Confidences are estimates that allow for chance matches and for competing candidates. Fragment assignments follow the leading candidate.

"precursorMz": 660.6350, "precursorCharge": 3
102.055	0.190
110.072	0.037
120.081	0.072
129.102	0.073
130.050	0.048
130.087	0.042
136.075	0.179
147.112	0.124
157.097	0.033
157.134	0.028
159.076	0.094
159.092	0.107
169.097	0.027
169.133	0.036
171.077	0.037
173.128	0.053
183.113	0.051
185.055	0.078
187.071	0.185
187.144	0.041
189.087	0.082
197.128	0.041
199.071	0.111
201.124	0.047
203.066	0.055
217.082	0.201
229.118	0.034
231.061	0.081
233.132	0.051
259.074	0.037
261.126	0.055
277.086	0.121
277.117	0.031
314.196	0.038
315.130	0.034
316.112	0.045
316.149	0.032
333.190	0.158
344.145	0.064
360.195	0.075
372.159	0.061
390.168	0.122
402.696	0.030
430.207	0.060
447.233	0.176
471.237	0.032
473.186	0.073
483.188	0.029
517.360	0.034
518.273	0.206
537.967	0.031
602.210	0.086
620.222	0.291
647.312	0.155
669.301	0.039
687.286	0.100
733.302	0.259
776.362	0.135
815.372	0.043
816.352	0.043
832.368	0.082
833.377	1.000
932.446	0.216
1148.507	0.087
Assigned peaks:
102.055 imm E
129.102 y1-H2O+
130.087 y1-NH3+
147.112 y1+
157.097 internal VG
159.076 internal GE-CO
159.092 imm W
187.071 internal GE
189.087 internal SE-CO
199.071 internal SE-H2O
201.124 internal DI-CO
203.066 a2+
217.082 internal SE
229.118 internal DI
231.061 b2+
233.132 internal M[+15.9949]I-CO
259.074 internal EM[+15.9949]-H2O
261.126 internal M[+15.9949]I
277.086 internal EM[+15.9949]
315.130 internal EAN
316.112 internal GEE
316.149 a3+
333.190 y2+
344.145 b3+
360.195 internal M[+15.9949]IV
372.159 internal IEM[+15.9949]-H2O
390.168 internal IEM[+15.9949]
430.207 y3-NH3+
447.233 y3+
473.186 b4+
518.273 y4+
602.210 b5-H2O+
620.222 b5+
647.312 y5+
733.302 b6+
776.362 y6+
815.372 y7-H2O+
816.352 y7-NH3+
832.368 b7+
833.377 y7+
932.446 y8+
Candidate sequences:
* DDIEM[+15.9949]IVSEVGEEANWK (prob. 99%)
Modified residues: oxidation on M5
Elemental formula: C84H130N20O33S
Theoretical neutral mass: 1978.8830 Da
Intensity explained: 81%
Order taken from the database: S8-E9

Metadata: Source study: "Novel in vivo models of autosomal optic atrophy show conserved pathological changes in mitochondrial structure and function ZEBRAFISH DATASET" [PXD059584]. Material from Danio rerio was analysed. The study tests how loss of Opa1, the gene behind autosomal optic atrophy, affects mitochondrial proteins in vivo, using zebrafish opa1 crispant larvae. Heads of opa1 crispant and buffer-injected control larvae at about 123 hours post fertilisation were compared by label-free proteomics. Sample details: material: larval heads. The digestion used trypsin. Instrument of acquisition: Q Exactive. Processing: isotope clusters collapsed and converted to charge 1; other peaks left as measured.